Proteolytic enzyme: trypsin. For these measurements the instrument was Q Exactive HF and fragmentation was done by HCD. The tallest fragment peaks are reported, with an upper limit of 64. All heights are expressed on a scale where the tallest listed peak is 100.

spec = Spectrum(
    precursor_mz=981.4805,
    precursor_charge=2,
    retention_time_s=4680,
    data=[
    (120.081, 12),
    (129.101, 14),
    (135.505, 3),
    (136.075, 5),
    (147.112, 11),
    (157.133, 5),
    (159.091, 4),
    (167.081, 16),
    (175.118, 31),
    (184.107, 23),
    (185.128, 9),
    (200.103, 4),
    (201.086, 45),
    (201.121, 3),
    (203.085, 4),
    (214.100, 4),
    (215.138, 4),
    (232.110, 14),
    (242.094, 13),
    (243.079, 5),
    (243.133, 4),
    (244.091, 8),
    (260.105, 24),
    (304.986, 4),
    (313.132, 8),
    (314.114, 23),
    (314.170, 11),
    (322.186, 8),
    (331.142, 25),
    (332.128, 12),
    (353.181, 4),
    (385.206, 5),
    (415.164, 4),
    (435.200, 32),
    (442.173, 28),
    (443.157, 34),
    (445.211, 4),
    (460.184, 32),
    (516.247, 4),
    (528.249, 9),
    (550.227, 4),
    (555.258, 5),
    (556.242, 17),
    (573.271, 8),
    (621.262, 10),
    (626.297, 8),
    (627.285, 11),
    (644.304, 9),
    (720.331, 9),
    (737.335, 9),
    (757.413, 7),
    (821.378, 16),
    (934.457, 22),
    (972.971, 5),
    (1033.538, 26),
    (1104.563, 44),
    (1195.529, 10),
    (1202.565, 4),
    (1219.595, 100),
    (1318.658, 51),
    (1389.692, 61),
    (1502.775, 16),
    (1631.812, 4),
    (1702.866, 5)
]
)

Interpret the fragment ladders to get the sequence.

Precursor m/z 981.4805 at 2+ works out to 1960.946 Da neutral mass.

y ladder from the C-terminus, baseline water + proton = 19.018:
y1 175.118: +156.100 = R
y3 435.200: +260.082 = perhaps E + M (order unknown)
y4 550.227: +115.027 = D
y5 621.262: +71.035 = A
y6 720.331: +99.069 = V
y7 821.378: +101.047 = T
y8 934.457: +113.079 = L/I
y9 1033.538: +99.081 = V
y10 1104.563: +71.025 = A
y11 1219.595: +115.032 = possibly D
y12 1318.658: +99.063 = V
y13 1389.692: +71.034 = A
y14 1502.775: +113.083 = L/I
y15 1631.812: +129.037 = E
y16 1702.866: +71.054 = A
From the last y ion up to MH+: 259.09 = perhaps C(+57.02) + V, or M + Q (order unknown)

b-ion ladder, read starting at the N-terminus, from a single proton (1.007):
b2 260.105: +259.098 = perhaps C(+57.02) + V, or M + Q (order unknown)
b3 331.142: +71.037 = A
b4 460.184: +129.042 = E
b5 573.271: +113.087 = L/I
b6 644.304: +71.033 = A

What the steps support is (259.098 Da)AELAV(115.032 Da)AVLTVAD(260.082 Da)R; they leave the rest open. Any L could be I.

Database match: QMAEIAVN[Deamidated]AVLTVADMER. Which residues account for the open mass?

259.098 = QM (calculated 259.099)
115.032 = N[Deamidated] (calculated 115.027)
260.082 = ME (calculated 260.083)
Its calculated mass is 1960.960 Da, and the precursor gives 1960.946.

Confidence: 99%
Peak labels: 157.133 -> internal-IA-CO | 175.118 -> y1 | 185.128 -> internal-IA | 201.086 -> internal-AE | 201.121 -> internal-TV | 203.085 -> internal-MA | 215.138 -> internal-LT | 232.110 -> a2 | 242.094 -> b2-H2O | 243.079 -> b2-NH3 | 243.133 -> internal-EI | 260.105 -> b2 | 313.132 -> b3-H2O | 314.114 -> b3-NH3 | 314.170 -> internal-AEI | 331.142 -> b3 | 332.128 -> internal-MAE | 385.206 -> internal-AEIA | 435.200 -> y3 | 442.173 -> b4-H2O | 443.157 -> b4-NH3 | 445.211 -> internal-MAEI | 460.184 -> b4 | 550.227 -> y4 | 555.258 -> b5-H2O | 556.242 -> b5-NH3 | 573.271 -> b5 | 621.262 -> y5 | 626.297 -> b6-H2O | 627.285 -> b6-NH3 | 644.304 -> b6 | 720.331 -> y6 | 821.378 -> y7 | 934.457 -> y8 | 972.971 -> parent-NH3(2+) | 1033.538 -> y9 | 1104.563 -> y10 | 1202.565 -> y11-NH3 | 1219.595 -> y11 | 1318.658 -> y12 | 1389.692 -> y13 | 1502.775 -> y14 | 1631.812 -> y15 | 1702.866 -> y16